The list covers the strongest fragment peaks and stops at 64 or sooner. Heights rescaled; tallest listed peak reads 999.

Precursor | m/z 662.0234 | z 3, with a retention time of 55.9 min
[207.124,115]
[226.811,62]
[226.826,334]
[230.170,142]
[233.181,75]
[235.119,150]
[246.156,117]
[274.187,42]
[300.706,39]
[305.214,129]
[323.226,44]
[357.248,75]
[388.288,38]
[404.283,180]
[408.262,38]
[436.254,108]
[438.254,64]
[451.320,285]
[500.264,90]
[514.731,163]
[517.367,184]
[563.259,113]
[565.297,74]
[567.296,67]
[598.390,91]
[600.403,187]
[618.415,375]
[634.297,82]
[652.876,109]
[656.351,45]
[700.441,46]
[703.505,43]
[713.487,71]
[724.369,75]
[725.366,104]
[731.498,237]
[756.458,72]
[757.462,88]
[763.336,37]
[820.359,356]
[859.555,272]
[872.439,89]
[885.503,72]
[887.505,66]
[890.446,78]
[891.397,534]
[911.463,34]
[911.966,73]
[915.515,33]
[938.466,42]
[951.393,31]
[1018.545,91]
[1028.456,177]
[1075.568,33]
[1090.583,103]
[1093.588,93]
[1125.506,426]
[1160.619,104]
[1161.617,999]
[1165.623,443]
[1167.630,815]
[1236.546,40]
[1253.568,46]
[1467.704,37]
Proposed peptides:
1) [TMTpro]-VITLQPHAGEMQEAR | firm, 99%
Modified residues: a TMTpro tag on the N-terminus | Calculated mass: 1983.0532 Da | Precursor mass error: -2.4 ppm | Share of listed intensity explained: 41% | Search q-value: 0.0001 | Precursor neutral mass: 1983.048 Da | Residues the ladder does not order: M11-E13, A14-R15
Peaks accounted for:
246.156: y2
305.214: whole tag
404.283: b1
514.731: y9^2+
517.367: b2
563.259: y10^2+
600.403: b3-18
618.415: b3
634.297: y5
656.351: prec-17^3+
703.505: a4
713.487: b4-18
731.498: b4
763.336: y6
820.359: y7
859.555: b5
891.397: y8
1028.456: y9
1125.506: y10
1236.546: y11-17
1253.568: y11
1467.704: y13

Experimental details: The proteins underwent trypsin digestion. Acquisition was done on Orbitrap Fusion Lumos.